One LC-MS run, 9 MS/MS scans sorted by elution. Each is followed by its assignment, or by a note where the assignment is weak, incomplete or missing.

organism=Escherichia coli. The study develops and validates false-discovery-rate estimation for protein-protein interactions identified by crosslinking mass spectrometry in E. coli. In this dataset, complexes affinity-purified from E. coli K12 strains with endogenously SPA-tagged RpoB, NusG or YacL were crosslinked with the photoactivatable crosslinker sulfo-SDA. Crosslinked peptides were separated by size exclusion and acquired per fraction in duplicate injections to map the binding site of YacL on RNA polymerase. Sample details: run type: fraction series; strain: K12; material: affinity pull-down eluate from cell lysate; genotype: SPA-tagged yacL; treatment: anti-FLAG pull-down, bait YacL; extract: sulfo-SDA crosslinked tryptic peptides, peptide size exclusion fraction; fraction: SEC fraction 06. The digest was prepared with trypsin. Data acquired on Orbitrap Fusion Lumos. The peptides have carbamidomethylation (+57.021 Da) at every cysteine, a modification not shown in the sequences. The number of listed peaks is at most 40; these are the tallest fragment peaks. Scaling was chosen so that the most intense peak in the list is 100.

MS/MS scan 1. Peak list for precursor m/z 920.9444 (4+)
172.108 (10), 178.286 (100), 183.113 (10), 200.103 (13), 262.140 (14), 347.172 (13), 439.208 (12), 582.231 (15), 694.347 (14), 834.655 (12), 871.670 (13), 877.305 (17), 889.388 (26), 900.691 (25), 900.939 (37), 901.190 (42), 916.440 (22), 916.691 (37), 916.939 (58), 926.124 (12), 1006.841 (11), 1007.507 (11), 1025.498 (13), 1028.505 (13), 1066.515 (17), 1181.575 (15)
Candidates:
1. QAFHDASFM[+15.9949]LRPAHQQQVADILRDPEASENDK (0.60)
Fragment annotation:
172.108 10 a2
178.286 100 ?
183.113 10 ?
200.103 13 b2
262.140 14 y2
347.172 13 b3
439.208 12 ?
582.231 15 b5-NH3
694.347 14 ?
834.655 12 ?
871.670 13 ?
877.305 17 ?
889.388 26 y8
900.691 25 ?
900.939 37 ?
901.190 42 ?
916.440 22 p-H2O^4
916.691 37 p-NH3^4
916.939 58 p-NH3^4 13C
926.124 12 ?
1006.841 11 ?
1007.507 11 ?
1025.498 13 ?
1028.505 13 y18^2
1066.515 17 y28^3
1181.575 15 ?

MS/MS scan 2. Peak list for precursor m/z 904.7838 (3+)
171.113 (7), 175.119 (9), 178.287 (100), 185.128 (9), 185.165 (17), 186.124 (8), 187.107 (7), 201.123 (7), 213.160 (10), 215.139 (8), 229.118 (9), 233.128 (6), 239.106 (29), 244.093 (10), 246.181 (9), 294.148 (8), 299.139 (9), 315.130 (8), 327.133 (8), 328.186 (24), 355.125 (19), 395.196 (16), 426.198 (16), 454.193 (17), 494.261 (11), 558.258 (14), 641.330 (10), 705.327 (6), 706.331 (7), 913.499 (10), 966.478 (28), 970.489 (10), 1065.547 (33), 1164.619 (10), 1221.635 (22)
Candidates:
1. IAAYGPHAANVVGLTDQTDLFYTM[+15.9949]K (0.90)
Modified residues: oxidation on M24; Molecular formula: C122H186N30O38S; Mass error: +1.1 ppm; Backbone bonds with an ion: 9 of 24
Fragment annotation:
171.113 7 ?
175.119 9 ?
178.287 100 ?
185.128 9 b2
185.165 17 ?
186.124 8 ?
187.107 7 ?
201.123 7 ?
213.160 10 ?
215.139 8 ?
229.118 9 ?
233.128 6 ?
239.106 29 ?
244.093 10 ?
246.181 9 ?
294.148 8 y2
299.139 9 ?
315.130 8 ?
327.133 8 ?
328.186 24 ?
355.125 19 ?
395.196 16 y3
426.198 16 ?
454.193 17 ?
494.261 11 y4-CH4SO
558.258 14 y4
641.330 10 y5-CH4SO
705.327 6 y5
706.331 7 ?
913.499 10 ?
966.478 28 b10
970.489 10 y8-CH4SO
1065.547 33 b11
1164.619 10 b12
1221.635 22 b13

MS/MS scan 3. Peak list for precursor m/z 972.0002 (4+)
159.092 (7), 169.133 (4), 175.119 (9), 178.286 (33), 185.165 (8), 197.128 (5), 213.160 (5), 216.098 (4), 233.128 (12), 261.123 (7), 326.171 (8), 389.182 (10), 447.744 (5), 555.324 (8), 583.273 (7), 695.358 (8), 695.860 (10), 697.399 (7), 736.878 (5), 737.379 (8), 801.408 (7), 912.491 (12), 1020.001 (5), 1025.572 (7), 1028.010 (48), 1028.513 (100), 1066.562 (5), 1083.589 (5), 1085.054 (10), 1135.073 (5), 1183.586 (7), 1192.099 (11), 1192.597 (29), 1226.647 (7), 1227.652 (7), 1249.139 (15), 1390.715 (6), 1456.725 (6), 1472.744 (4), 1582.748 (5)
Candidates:
1. KGGVNVAAGTGISNYINTIPVEEQPEYPGNLELERR (0.90)
Modified residues: none; Molecular formula: C169H270N48O57; Mass error: +0.3 ppm; Backbone bonds with an ion: 12 of 35; From protein: Pyruvate dehydrogenase E1 component (aceE, P0AFG9); Taxon: Escherichia coli
Fragment annotation:
159.092 7 ?
169.133 4 ?
175.119 9 y1
178.286 33 ?
185.165 8 ?
197.128 5 ?
213.160 5 ?
216.098 4 internal GTG
233.128 12 ?
261.123 7 ?
326.171 8 internal PVE
389.182 10 ?
447.744 5 b11-H2O^2
555.324 8 b6
583.273 7 internal PVEEQ
695.358 8 b15^2
695.860 10 b15^2 13C
697.399 7 b8
736.878 5 y12^2
737.379 8 y12^2 13C
801.408 7 ?
912.491 12 b11
1020.001 5 ?
1025.572 7 b12
1028.010 48 y17^2
1028.513 100 y17^2 13C
1066.562 5 y9-NH3
1083.589 5 y9
1085.054 10 ?
1135.073 5 y19^2
1183.586 7 y20-NH3^2
1192.099 11 y20^2
1192.597 29 y20^2 13C
1226.647 7 b14
1227.652 7 b14 13C
1249.139 15 ?
1390.715 6 ?
1456.725 6 ?
1472.744 4 y12
1582.748 5 ?

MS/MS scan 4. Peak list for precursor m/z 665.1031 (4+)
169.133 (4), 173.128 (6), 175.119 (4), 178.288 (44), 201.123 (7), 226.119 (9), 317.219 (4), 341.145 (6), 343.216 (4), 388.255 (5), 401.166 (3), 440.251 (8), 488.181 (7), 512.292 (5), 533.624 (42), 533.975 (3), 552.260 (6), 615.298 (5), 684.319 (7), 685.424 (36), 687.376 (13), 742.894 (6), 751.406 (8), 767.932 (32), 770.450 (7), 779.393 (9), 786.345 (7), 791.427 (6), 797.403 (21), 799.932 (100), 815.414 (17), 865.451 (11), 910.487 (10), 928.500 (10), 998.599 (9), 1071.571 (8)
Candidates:
1. LSLGDLDTLMPQDM[+15.9949]INAKPISAAVK (0.90)
Modified residues: oxidation on M14; Molecular formula: C115H197N29O38S2; Mass error: +0.6 ppm; Backbone bonds with an ion: 10 of 24; From protein: DNA-directed RNA polymerase subunit beta (rpoB, P0A8V4); Taxon: Escherichia coli
Fragment annotation:
169.133 4 ?
173.128 6 a2
175.119 4 ?
178.288 44 ?
201.123 7 b2
226.119 9 internal PQ
317.219 4 y3
341.145 6 internal PQD
343.216 4 y7^2
388.255 5 y4
401.166 3 internal GDLD
440.251 8 internal PISAA
488.181 7 internal PQDM[+15.9949]
512.292 5 ?
533.624 42 y15^3
533.975 3 ?
552.260 6 ?
615.298 5 ?
684.319 7 ?
685.424 36 y7
687.376 13 y13^2
742.894 6 y14-NH3^2
751.406 8 y14^2
767.932 32 y15-CH4SO^2
770.450 7 ?
779.393 9 ?
786.345 7 ?
791.427 6 ?
797.403 21 b8-H2O
799.932 100 y15^2
815.414 17 b8
865.451 11 y16^2
910.487 10 b9-H2O
928.500 10 b9
998.599 9 y10
1071.571 8 ?

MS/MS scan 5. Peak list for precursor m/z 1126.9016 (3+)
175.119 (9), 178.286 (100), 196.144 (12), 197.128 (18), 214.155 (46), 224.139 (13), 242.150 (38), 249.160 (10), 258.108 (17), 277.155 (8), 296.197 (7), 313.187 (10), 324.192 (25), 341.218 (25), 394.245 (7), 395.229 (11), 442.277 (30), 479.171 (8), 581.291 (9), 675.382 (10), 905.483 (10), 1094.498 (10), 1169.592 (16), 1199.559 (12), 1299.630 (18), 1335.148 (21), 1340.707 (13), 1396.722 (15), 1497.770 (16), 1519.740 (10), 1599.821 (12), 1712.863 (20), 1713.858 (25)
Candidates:
1. QLVAEGIAAIQCGAFHNTTGGLTYFNTTPLGR (0.90)
Modified residues: only the fixed ones; Molecular formula: C149H232N42O46S; Mass error: +0.1 ppm; Backbone bonds with an ion: 9 of 31; From protein: Argininosuccinate synthase (argG, Q8X9M0); Taxon: Escherichia coli
Fragment annotation:
175.119 9 y1
178.286 100 ?
196.144 12 ?
197.128 18 ?
214.155 46 a2
224.139 13 b2-H2O
242.150 38 b2
249.160 10 ?
258.108 17 internal AEG
277.155 8 ?
296.197 7 ?
313.187 10 internal AIQ
324.192 25 b3-NH3
341.218 25 b3
394.245 7 b4-H2O
395.229 11 b4-NH3
442.277 30 y4
479.171 8 ?
581.291 9 b6-NH3
675.382 10 ?
905.483 10 y8
1094.498 10 ?
1169.592 16 y10
1199.559 12 ?
1299.630 18 ?
1335.148 21 ?
1340.707 13 ?
1396.722 15 y13
1497.770 16 y14
1519.740 10 y29^2
1599.821 12 ?
1712.863 20 y16
1713.858 25 y16 13C

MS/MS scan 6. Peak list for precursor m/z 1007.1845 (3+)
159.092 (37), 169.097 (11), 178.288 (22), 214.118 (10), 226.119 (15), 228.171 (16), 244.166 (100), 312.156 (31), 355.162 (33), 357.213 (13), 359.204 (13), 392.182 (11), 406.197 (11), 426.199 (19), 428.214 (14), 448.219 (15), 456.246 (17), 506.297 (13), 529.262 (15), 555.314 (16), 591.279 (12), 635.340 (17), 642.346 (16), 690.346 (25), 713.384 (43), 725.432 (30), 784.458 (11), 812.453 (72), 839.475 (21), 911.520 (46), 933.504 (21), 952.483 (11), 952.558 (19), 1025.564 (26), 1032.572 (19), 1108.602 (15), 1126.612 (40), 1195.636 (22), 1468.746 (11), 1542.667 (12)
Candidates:
1. KEVGDLAVVNTPAGEASWYVNAIEYVKP (0.99)
Modified residues: none; Molecular formula: C138H211N33O43; Mass error: -0.7 ppm; Backbone bonds with an ion: 15 of 27; From protein: Transcription elongation factor GreB (greB, P64274); Taxon: Escherichia coli
Fragment annotation:
159.092 37 immonium W
169.097 11 internal PA
178.288 22 ?
214.118 10 internal VN
226.119 15 internal PAG
228.171 16 internal VK
244.166 100 y2
312.156 31 ?
355.162 33 internal PAGE
357.213 13 b3
359.204 13 ?
392.182 11 internal EYV
406.197 11 internal IEY
426.199 19 internal PAGEA
428.214 14 internal NAIE
448.219 15 internal YVNA
456.246 17 ?
506.297 13 y4
529.262 15 b5
555.314 16 ?
591.279 12 ?
635.340 17 y5
642.346 16 b6
690.346 25 ?
713.384 43 b7
725.432 30 ?
784.458 11 a8
812.453 72 b8
839.475 21 ?
911.520 46 b9
933.504 21 y8
952.483 11 ?
952.558 19 ?
1025.564 26 b10
1032.572 19 y9
1108.602 15 b11-H2O
1126.612 40 b11
1195.636 22 y10
1468.746 11 y12
1542.667 12 ?

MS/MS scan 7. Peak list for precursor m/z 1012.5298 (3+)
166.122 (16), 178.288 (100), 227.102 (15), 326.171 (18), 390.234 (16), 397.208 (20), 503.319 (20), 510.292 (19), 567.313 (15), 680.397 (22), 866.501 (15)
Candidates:
1. EPVASGFGGEIHVHLHNVVTQNPRELAK (0.60)
Fragment annotation:
166.122 16 y3^2
178.288 100 ?
227.102 15 b2
326.171 18 b3
390.234 16 ?
397.208 20 b4
503.319 20 ?
510.292 19 ?
567.313 15 ?
680.397 22 ?
866.501 15 ?

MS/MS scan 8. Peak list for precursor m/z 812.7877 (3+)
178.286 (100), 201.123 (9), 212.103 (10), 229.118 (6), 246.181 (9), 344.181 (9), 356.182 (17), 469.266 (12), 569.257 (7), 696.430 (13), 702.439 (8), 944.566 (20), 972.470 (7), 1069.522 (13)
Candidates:
1. [+42.0106]-AIEIKVPDIGADEVEITEILVK (0.90)
Modified residues: acetylation on the N-terminus; Molecular formula: C110H186N24O37; Mass error: +0.1 ppm; Backbone bonds with an ion: 6 of 21; From protein: Dihydrolipoyllysine-residue acetyltransferase component of pyruvate dehydrogenase complex (aceF, P06959); Taxon: Escherichia coli
Fragment annotation:
178.286 100 ?
201.123 9 ?
212.103 10 ?
229.118 6 ?
246.181 9 y2
344.181 9 internal EIT
356.182 17 b3
469.266 12 b4
569.257 7 internal PDIGAD
696.430 13 b6
702.439 8 y6
944.566 20 y8
972.470 7 ?
1069.522 13 ?

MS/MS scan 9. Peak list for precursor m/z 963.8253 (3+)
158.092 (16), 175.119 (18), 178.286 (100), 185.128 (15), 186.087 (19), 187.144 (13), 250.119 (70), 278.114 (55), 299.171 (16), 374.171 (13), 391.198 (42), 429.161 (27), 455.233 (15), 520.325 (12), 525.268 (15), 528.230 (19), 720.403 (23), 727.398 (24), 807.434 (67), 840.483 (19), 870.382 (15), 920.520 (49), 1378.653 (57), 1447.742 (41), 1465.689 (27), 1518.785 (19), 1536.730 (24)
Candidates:
1. ADAATLLALLTSDDAPTDDVLSAEFVVR (0.90)
Modified residues: none; Molecular formula: C126H205N31O46; Mass error: -4.0 ppm; Backbone bonds with an ion: 9 of 27; From protein: Multiphosphoryl transfer protein (fruB, P69812); Taxon: Escherichia coli
Fragment annotation:
158.092 16 y1-NH3
175.119 18 y1
178.286 100 ?
185.128 15 ?
186.087 19 ?
187.144 13 ?
250.119 70 ?
278.114 55 ?
299.171 16 ?
374.171 13 ?
391.198 42 ?
429.161 27 internal PTDD
455.233 15 ?
520.325 12 y4
525.268 15 b6-H2O
528.230 19 internal PTDDV
720.403 23 y6
727.398 24 b8
807.434 67 y7
840.483 19 b9
870.382 15 ?
920.520 49 y8
1378.653 57 ?
1447.742 41 y13
1465.689 27 ?
1518.785 19 y14
1536.730 24 ?